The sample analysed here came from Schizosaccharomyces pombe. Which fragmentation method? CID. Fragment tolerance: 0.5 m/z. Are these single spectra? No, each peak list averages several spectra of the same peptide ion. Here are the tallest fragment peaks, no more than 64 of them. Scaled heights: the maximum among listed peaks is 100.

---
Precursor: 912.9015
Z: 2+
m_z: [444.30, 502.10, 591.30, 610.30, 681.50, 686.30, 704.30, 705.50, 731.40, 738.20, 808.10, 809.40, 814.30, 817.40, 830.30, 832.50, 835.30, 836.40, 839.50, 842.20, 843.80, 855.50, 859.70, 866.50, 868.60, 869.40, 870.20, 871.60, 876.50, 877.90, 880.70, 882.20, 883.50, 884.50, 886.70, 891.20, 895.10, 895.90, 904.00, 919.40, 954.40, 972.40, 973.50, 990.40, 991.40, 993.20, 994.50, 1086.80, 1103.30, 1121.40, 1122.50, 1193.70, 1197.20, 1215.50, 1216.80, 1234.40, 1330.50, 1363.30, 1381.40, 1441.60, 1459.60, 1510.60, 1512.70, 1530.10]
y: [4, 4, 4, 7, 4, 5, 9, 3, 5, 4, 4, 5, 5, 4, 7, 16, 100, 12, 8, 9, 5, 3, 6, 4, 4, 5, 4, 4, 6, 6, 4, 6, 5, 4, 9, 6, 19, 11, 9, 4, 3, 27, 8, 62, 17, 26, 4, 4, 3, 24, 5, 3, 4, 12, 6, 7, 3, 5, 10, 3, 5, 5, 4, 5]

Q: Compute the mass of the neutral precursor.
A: It comes to 1823.788 Da, via (m/z − 1.00728) × 2.

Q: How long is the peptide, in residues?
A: 18 residues long.

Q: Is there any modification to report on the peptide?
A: Yes, as follows: oxidation on M17.

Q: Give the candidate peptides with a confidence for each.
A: GASVEFLQSAPGADEAM(ox)E
Confidence: 0.99

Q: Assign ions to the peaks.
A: 444.30 is b5 | 591.30 is b6 | 610.30 is y5 | 686.30 is b7-H2O | 704.30 is b7 | 738.20 is y7 | 814.30 is b8-H2O | 832.50 is b8 | 835.30 is y8 | 836.40 is y8 iso1 | 904.00 is precursor-H2O++ | 919.40 is b9 | 972.40 is b10-H2O | 990.40 is b10 | 991.40 is b10 iso1 | 993.20 is y10 | 1103.30 is y11-H2O | 1121.40 is y11 | 1122.50 is y11 iso1 | 1215.50 is b13 | 1234.40 is y12 | 1330.50 is b14 | 1381.40 is y13 | 1441.60 is b15-H2O | 1459.60 is b15 | 1510.60 is y14 | 1512.70 is b16-H2O

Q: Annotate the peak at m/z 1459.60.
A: mz=1459.60; ion=b15; description=the first 15 residues (GASVEFLQSAPGADE), charge 1+

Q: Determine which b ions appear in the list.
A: b5, b6, b7, b8, b9, b10, b13, b14 and b15.